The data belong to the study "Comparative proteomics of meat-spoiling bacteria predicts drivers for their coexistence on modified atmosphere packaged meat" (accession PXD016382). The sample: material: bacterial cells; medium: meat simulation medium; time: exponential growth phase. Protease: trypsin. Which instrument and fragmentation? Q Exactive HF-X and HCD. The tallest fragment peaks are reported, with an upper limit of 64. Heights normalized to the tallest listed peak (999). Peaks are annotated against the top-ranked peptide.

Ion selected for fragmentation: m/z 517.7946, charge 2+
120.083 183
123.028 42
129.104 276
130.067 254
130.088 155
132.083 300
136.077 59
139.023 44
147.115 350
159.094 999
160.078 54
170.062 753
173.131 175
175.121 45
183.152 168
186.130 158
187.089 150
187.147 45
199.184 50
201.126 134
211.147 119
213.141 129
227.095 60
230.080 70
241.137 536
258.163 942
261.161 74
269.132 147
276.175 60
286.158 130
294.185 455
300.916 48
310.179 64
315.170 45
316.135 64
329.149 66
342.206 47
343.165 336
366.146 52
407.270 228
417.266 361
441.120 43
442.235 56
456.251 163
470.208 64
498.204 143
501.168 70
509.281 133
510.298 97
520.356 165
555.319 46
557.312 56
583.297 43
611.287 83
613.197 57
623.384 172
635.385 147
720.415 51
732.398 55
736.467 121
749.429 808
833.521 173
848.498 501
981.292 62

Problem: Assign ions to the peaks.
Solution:
147.12  y1
294.19  y2
407.27  y3
520.36  y4
635.39  y5
749.43  y6
848.50  y7
286.16  b2
129.10  y1-H2O
130.09  y1-NH3
276.18  y2-H2O
732.40  y6-NH3
498.20  b4-NH3
611.29  b5-NH3
258.16  a2
509.28  prec-NH3(2+)
230.08  internal ND
261.16  internal LF
329.15  internal VND
342.21  internal DLL
343.17  internal NDL
442.24  internal VNDL
456.25  internal NDLL
120.08  immonium F
159.09  immonium W

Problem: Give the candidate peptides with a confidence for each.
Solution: {"WVNDLLFK": 0.99}

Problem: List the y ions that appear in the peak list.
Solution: y1, y2, y3, y4, y5, y6 and y7.

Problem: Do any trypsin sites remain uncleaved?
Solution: Zero.

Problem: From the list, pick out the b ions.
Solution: b2.

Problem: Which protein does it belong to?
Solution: Bifunctional ligase/repressor BirA (birA, A0ABS7V111, Leuconostoc gelidum), residues 175 to 182; number of other genes with the same peptide: 1.